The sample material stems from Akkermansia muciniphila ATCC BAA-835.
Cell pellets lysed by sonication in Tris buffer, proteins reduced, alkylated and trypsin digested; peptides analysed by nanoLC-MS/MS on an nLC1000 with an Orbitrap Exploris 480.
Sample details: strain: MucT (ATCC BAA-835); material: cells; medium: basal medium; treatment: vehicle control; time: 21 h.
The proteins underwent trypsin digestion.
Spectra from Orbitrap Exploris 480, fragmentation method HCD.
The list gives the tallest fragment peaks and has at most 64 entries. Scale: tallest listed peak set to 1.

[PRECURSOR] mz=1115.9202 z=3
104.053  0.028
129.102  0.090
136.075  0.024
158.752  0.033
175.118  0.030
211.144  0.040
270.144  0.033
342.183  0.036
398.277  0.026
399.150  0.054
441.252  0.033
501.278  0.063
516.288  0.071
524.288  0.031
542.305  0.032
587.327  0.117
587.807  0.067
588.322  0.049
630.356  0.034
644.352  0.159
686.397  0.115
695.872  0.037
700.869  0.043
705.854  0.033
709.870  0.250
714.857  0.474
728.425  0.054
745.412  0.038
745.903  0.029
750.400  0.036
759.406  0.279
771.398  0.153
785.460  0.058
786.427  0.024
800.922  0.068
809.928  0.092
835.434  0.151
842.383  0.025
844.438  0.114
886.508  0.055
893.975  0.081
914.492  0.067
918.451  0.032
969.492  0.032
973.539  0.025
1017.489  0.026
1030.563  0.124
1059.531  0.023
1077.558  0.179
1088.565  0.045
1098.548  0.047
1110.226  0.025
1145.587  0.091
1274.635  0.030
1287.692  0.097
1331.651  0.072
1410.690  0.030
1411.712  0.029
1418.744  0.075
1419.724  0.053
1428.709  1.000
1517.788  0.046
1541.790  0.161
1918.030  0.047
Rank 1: KVGIGSSVGEYPLMVTSVLPGEDGSTVVAGNAVR (0.99)
Backbone bonds with an ion: 22 of 33
Organism: Akkermansia muciniphila
Observed mass: 3344.739 Da
What each peak is:
ion	m/z
y1	175.118
y5	516.288
y6	587.327
y7	686.397
y9	886.508
y10	973.539
y11	1030.563
y12	1145.587
y13	1274.635
y14	1331.651
y15	1428.709
y15^2+	714.857
y16	1541.790
y16^2+	771.398
b4	398.277
b8	728.425
b9	785.460
b10	914.492
b11	1077.558
b12^2+	587.807
b13	1287.692
b13^2+	644.352
b14	1418.744
b14^2+	709.870
b15	1517.788
b15^2+	759.406
b16^2+	809.928
b19	1918.030
y15-H2O	1410.690
y15-H2O^2+	705.854
b2-NH3	211.144
b14-H2O^2+	700.869
b15-H2O^2+	750.400
b16-H2O^2+	800.922
b17-H2O^2+	844.438
b18-H2O^2+	893.975
precursor-NH3^3+	1110.226
internal PLM	342.183
internal PGED	399.150
internal PLMV	441.252
immonium M	104.053
immonium Y	136.075